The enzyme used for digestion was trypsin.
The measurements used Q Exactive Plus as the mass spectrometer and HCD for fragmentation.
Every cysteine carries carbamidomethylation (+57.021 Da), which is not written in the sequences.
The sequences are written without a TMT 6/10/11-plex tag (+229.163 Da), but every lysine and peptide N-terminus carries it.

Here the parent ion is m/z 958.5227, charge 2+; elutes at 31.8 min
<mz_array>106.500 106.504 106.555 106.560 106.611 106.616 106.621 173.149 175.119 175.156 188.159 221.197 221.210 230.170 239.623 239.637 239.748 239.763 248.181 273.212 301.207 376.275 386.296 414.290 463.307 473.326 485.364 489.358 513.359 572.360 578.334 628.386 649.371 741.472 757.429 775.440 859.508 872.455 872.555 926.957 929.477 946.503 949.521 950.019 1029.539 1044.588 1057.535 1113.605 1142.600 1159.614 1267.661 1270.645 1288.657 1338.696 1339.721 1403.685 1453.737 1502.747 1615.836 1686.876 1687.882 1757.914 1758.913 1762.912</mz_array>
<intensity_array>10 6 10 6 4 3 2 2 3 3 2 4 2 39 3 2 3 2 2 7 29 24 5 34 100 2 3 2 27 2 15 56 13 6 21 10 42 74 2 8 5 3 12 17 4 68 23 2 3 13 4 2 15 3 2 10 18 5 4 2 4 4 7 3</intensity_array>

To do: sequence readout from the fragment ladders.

From precursor m/z 958.5227 and charge 2+, the neutral mass comes to 1915.031 Da.

From a start of water plus a proton (19.018), the y ions read from the C-terminal end:
y1 376.275: +357.257 = K(+229.16)
y2 463.307: +87.032 = S
y3 578.334: +115.027 = D
y4 649.371: +71.037 = A
y6 859.508: +210.137 = a gap (could be L/I + P, in either order)
y8 1044.588: +185.080 = a gap (could be A + N, or G + Q, in either order)
y9 1159.614: +115.026 = perhaps D
y10 1288.657: +129.043 = E
y11 1403.685: +115.028 = D
y12 1502.747: +99.062 = V
y13 1615.836: +113.089 = L/I
Difference between MH+ and the last y ion: 300.20 = A with the terminal +229.16

b ions in order from the N-terminus, measured from a proton (1.007):
b1 301.207: +300.200 = A with the terminal +229.16
b2 414.290: +113.083 = L/I
b3 513.359: +99.069 = V
b4 628.386: +115.027 = D
b5 757.429: +129.043 = E
b6 872.455: +115.026 = perhaps D
b7 929.477: +57.022 = G
b8 1057.535: +128.058 = Q
b10 1267.661: +210.126 = a gap (could be L/I + P, in either order)
b ion 1453.737: +186.076 = a gap (could be W, or A + D, or E + G, in either order)
Remaining mass between the last b ion and MH+ - H2O: 444.29 = a gap (could be K(+229.16) + S, in either order)

Sequence with mass gaps: ALVDE[gap 115.026]GQ[gap 210.126]ADSK. L = Leu or Ile.

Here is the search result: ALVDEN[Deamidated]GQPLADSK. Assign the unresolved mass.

115.026 = N[Deamidated] (calculated 115.027)
210.126 = PL (calculated 210.137)
Total: 1915.030 Da calculated, 1915.031 Da from the precursor.

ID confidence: very high
What each peak is: 376.275 y1 | 463.307 y2 | 578.334 y3 | 649.371 y4 | 859.508 y6 | 1044.588 y8 | 1159.614 y9 | 1288.657 y10 | 1403.685 y11 | 1502.747 y12 | 1615.836 y13 | 301.207 b1 | 414.290 b2 | 513.359 b3 | 628.386 b4 | 757.429 b5 | 872.455 b6 | 929.477 b7 | 1057.535 b8 | 1267.661 b10 | 1453.737 b12 | 1270.645 y10-H2O | 273.212 a1 | 386.296 a2 | 485.364 a3 | 1029.539 a8 | 949.521 p-H2O++ | 230.170 whole tag | 950.019 p-H2O++ M+1